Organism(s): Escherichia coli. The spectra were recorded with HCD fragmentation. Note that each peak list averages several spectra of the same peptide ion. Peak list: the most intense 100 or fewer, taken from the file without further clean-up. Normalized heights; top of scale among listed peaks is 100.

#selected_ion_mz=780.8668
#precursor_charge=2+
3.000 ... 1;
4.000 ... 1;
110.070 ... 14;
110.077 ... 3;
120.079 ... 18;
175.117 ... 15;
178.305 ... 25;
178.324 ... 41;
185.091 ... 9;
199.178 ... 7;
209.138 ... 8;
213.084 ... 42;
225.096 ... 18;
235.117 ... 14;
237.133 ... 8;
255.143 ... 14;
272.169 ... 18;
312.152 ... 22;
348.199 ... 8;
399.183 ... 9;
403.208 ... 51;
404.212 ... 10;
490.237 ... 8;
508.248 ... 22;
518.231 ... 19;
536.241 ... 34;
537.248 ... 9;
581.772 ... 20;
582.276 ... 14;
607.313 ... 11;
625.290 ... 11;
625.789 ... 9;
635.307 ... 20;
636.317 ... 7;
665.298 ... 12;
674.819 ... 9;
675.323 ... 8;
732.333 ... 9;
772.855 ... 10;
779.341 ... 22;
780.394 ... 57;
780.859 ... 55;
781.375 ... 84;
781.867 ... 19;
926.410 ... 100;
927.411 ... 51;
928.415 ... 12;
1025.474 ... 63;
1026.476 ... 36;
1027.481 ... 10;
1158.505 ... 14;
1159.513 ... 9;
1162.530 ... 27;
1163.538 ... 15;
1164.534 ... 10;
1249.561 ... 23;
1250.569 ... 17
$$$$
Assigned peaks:
| m/z | ion |
|---|---|
| 926.41 | y7 |
| 1025.47 | y8 |
| 780.86 | parent(2+) |
| 403.21 | y3 |
| 927.41 | y7 13C |
| 213.08 | b2 |
| 1026.48 | y8 13C |
| 536.24 | b5 |
| 1162.53 | y9 |
| 1249.56 | y10 |
| 508.25 | a5 |
| 312.15 | b3 |
| 635.31 | b6 |
| 581.77 | y9(2+) |
| 518.23 | y4 |
| 272.17 | y2 |
| 120.08 | imm(F) |
| 225.10 | internal-SH |
| 1250.57 | y10 13C |
| 1163.54 | y9 13C |
| 175.12 | y1 |
| 1158.51 | b10 |
| 110.07 | imm(H) |
| 255.14 | y2-17 |
| 582.28 | y9(2+) 13C |
| 928.42 | y7 13C2 |
| 665.30 | y5 |
| 625.29 | y10(2+) |
| 607.31 | a6 |
| 1027.48 | y8 13C2 |
| 404.21 | y3 13C |
| 1164.53 | y9 13C2 |
| 185.09 | a2 |
| 625.79 | y10(2+) 13C |
| 674.82 | y11(2+) |
| 732.33 | y12(2+) |
| 399.18 | b4 |
| 1159.51 | b10 13C |
| 537.25 | b5 13C |
| 675.32 | y11(2+) 13C |
| 237.13 | internal-HV |
| 209.14 | internal-HV-28 |
| 636.32 | b6 13C |
ID: PDVSHVFNFDMPR
Est. probability: 99%
Modified residues: none; Elemental formula: C70H101N19O20S; Theoretical neutral mass: 1559.7191 Da; Protein's organism: Escherichia coli